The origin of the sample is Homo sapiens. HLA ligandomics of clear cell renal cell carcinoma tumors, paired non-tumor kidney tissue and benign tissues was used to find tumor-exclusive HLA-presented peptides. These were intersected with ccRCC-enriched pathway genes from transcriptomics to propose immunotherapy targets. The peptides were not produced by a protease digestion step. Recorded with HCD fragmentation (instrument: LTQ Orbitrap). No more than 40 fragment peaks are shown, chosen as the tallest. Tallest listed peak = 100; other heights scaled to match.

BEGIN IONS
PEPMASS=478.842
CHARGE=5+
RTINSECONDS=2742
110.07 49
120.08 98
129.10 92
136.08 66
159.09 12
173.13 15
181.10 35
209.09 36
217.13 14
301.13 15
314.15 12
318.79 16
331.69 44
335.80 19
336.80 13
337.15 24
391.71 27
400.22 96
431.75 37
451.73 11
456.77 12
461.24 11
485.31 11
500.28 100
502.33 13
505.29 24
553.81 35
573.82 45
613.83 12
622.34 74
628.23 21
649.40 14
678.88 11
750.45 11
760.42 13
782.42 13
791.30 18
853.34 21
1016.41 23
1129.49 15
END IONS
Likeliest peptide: EPQDTYHYLPFSLPHRRPH [90%]
Formula: C110H156N32O29 | Calculated monoisotopic mass: 2389.1716 Da | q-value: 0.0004 | Protein match: Clusterin (CLU, P10909) | Position in protein: 199-217 | Organism: Homo sapiens | Measured neutral mass: 2389.174 Da | Order not fixed by the main ion series: E1-H7, P14-H19
Peak identities: 400.22 [y6++], 456.77 [y7++], 500.28 [y8++], 573.82 [y9++], 622.34 [y10++], 678.88 [y11++], 760.42 [y12++], 782.42 [y6-NH3+], 391.71 [y6-NH3++], 613.83 [y10-NH3++], 209.09 [b2-H2O+], 337.15 [b3-H2O+], 853.34 [b7-H2O+], 1016.41 [b8-H2O+], 1129.49 [b9-H2O+], 301.13 [internal YH], 110.07 [imm H], 120.08 [imm F], 136.08 [imm Y]